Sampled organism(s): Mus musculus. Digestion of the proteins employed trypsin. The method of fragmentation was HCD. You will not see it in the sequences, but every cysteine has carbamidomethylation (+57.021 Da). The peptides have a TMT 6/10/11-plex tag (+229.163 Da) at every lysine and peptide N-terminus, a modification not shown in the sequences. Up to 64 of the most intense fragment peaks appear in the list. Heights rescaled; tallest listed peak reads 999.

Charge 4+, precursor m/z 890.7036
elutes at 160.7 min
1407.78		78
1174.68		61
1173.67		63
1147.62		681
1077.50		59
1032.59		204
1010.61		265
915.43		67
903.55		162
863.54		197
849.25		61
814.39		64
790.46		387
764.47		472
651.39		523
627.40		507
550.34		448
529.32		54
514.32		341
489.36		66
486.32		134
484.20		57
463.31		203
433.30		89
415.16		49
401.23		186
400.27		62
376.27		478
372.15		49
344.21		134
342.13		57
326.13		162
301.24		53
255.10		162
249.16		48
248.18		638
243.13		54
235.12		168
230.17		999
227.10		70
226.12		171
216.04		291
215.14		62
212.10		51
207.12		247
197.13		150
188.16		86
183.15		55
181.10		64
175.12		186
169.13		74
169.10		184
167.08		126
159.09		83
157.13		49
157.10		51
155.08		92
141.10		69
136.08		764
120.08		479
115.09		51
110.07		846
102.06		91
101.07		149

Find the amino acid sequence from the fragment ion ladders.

The precursor's neutral mass is 3558.785 Da, given m/z 890.7036 and charge 4+.

y series, C-terminal end first, starting from the mass of water plus a proton (19.018):
y1 376.27: +357.25 = K(+229.16)
y2 463.31: +87.04 = S
y3 550.34: +87.03 = S
y4 651.39: +101.05 = T
y5 764.47: +113.08 = L/I
y6 863.54: +99.07 = V
y7 1010.61: +147.07 = F
y8 1173.67: +163.06 = Y
y10 1407.78: +234.11 = a mass that would fit A + Y, or F + S, or H + P
Difference between MH+ and the last y ion: 2152.01 = an open gap

b series (read from the N-terminus; start 1.007, a proton):
b1 344.21: +343.20 = N with the terminal +229.16
b2 401.23: +57.02 = G
b3 514.32: +113.09 = L/I
b4 627.40: +113.08 = L/I
b5 790.46: +163.06 = Y
b6 903.55: +113.09 = L/I
b7 1032.59: +129.04 = E
b8 1147.62: +115.03 = D

Between the cleavages of b 1147.62 and y 1407.78, by the precursor mass: 1005.40 = an open gap

Putting the steps together: NGLLYLED<gap 1005.40><gap 234.11>YFVLTSSK. This is not a full sequence. L = Leu or Ile.

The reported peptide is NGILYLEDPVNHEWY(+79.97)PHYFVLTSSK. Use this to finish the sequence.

- PVNHEWY(+79.97): calculated 1005.375, observed 1005.40
- PH: calculated 234.112, observed 234.11
Total: 3558.763 Da calculated, 3558.785 Da from the precursor.

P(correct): 0.98
Interpreted peaks:
- 376.27: y1 +K
- 463.31: y2 +S
- 550.34: y3 +S
- 651.39: y4 +T
- 764.47: y5 +L
- 863.54: y6 +V
- 1010.61: y7 +F
- 1173.67: y8 +Y
- 1407.78: y10 +PH
- 344.21: b1 +N
- 401.23: b2 +G
- 514.32: b3 +I
- 627.40: b4 +L
- 790.46: b5 +Y
- 903.55: b6 +L
- 1032.59: b7 +E
- 1147.62: b8 +D
- 486.32: a3
- 169.13: int PV-CO
- 197.13: int PV
- 207.12: int PH-CO
- 215.14: int LT
- 235.12: int PH
- 243.13: int LE
- 342.13: int EDP
- 102.06: E immonium
- 110.07: H immonium
- 120.08: F immonium
- 136.08: Y immonium
- 159.09: W immonium
- 216.04: Y(ph) immonium
- 230.17: intact tag